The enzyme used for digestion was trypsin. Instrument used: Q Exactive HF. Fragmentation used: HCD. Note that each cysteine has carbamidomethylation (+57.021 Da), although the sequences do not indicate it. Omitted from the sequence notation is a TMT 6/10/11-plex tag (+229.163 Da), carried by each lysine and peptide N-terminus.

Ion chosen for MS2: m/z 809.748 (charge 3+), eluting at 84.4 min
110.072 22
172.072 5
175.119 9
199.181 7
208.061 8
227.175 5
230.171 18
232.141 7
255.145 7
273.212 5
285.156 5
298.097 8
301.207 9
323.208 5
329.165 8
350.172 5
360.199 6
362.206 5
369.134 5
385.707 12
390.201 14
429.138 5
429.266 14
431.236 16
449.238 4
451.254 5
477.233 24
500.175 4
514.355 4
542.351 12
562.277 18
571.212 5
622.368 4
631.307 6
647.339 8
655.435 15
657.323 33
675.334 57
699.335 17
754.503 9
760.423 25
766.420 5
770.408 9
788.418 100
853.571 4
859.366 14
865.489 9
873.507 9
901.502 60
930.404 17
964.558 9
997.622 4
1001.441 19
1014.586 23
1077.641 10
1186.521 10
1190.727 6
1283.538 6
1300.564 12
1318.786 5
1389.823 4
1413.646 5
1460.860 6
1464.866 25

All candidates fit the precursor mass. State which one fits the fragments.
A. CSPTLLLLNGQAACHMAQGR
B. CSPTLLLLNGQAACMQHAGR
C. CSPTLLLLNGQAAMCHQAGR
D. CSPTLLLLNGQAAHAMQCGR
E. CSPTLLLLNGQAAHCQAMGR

Answer: A
Matched b and y ions stand at 19 for A, 16 for B, 15 for C, 14 for D and 15 for E.

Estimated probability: 0.99
Fragment matches: H immonium (110.072); internal-NG (172.072); y1 (175.119); internal-LL-CO (199.181); internal-LL (227.175); intact tag (230.171); y2 (232.141); internal-LNG (285.156); internal-CH (298.097); y6 2+ (350.172); y3 (360.199); a1 (362.206); internal-ACH (369.134); b1 (390.201); internal-CHM (429.138); y4 (431.236); a2 (449.238); b2 (477.233); internal-ACHM (500.175); y5 (562.277); a4 (647.339); b4-H2O (657.323); b4 (675.334); y6 (699.335); a5 (760.423); b5-H2O (770.408); b5 (788.418); y7 (859.366); a6 (873.507); b6 (901.502); y8 (930.404); y9 (1001.441); b7 (1014.586); y11 (1186.521); y12-NH3 (1283.538); y12 (1300.564); y13 (1413.646)